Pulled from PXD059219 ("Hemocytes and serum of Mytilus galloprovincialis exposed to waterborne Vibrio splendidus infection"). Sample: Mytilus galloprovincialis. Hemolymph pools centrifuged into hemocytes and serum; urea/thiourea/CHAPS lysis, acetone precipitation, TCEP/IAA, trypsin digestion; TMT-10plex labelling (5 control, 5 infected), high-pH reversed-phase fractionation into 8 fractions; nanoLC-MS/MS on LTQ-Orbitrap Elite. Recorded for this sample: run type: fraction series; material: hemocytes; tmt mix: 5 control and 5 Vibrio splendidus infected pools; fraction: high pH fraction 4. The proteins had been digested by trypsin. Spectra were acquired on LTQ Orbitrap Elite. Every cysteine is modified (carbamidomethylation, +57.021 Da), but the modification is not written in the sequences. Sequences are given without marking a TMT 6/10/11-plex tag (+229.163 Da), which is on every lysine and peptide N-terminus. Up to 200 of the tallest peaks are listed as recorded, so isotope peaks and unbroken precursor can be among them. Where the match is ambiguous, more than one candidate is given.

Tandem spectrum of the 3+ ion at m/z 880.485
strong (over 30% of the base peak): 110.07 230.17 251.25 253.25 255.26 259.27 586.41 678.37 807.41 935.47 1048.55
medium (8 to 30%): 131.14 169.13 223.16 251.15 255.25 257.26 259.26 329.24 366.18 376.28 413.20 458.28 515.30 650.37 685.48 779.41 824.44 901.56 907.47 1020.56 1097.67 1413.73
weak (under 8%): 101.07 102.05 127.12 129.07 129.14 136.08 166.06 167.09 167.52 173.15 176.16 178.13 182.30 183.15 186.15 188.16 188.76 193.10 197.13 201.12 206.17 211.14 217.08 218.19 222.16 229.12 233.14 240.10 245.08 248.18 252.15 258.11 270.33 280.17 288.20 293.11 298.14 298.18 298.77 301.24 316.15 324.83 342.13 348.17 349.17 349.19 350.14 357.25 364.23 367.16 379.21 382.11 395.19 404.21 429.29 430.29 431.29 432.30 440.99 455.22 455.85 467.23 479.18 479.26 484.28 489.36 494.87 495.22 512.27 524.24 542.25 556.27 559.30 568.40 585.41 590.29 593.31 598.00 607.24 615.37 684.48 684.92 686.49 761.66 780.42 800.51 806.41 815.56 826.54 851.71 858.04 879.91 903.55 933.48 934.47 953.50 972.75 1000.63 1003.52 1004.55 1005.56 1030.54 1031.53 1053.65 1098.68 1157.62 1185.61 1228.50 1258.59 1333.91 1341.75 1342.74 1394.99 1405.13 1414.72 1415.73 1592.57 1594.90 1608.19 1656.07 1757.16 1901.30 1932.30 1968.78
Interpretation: VEGYEQLHLDEPVTDVPLK (near certain)
Molecular formula: C114[13C]8H193N25[15N]2O37
Matched intensity: 74%
Bond coverage: 18 of 18
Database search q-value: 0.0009
From protein: Link domain-containing protein (MGAL_10B058414, A0A8B6BRW7)
Protein positions: 904-922
Precursor neutral mass: 2638.433 Da
Order taken from the database: none
Fragment assignments: 101.07 -> Q immonium; 102.05 -> E immonium; 110.07 -> H immonium; 127.12 -> tag reporter; 129.14 -> tag reporter; 131.14 -> tag reporter; 136.08 -> Y immonium; 169.13 -> int(PV-CO); 183.15 -> int(PL-CO); 197.13 -> int(PV); 201.12 -> int(VT); 211.14 -> int(PL); 217.08 -> int(TD); 223.16 -> int(LH-CO); 229.12 -> int(LD); 230.17 -> tag ion; 240.10 -> int(EQ-H2O); 245.08 -> int(DE); 251.15 -> int(LH); 252.15 -> int(LH)+i; 258.11 -> int(EQ); 280.17 -> int(PVT-H2O); 293.11 -> int(YE); 298.14 -> int(VTD-H2O); 298.18 -> int(PVT); 301.24 -> a1; 316.15 -> int(VTD); 329.24 -> b1; 342.13 -> int(DEP); 350.14 -> int(EGY); 364.23 -> int(LHL); 366.18 -> int(HLD); 376.28 -> y1; 379.21 -> int(QLH); 413.20 -> int(PVTD); 430.29 -> a2; 431.29 -> a2+i; 455.22 -> int(LDEP); 458.28 -> b2; 479.18 -> int(EGYE); 479.26 -> int(LHLD); 489.36 -> y2; 495.22 -> int(HLDE); 512.27 -> int(PVTDV); 515.30 -> b3; 568.40 -> y3-H2O; 586.41 -> y3; 593.31 -> b8^2; 650.37 -> a4; 678.37 -> b4; 685.48 -> y4; 686.49 -> y4+i; 779.41 -> a5; 780.42 -> a5+i; 800.51 -> y5; 807.41 -> b5; 901.56 -> y6; 907.47 -> a6; 935.47 -> b6; 1000.63 -> y7; 1020.56 -> a7; 1030.54 -> b7-H2O; 1031.53 -> b7-NH3; 1048.55 -> b7; 1097.67 -> y8; 1098.68 -> y8+i; 1157.62 -> a8; 1185.61 -> b8; 1341.75 -> y10; 1413.73 -> b10; 1414.72 -> b10+i; 1415.73 -> b10+2i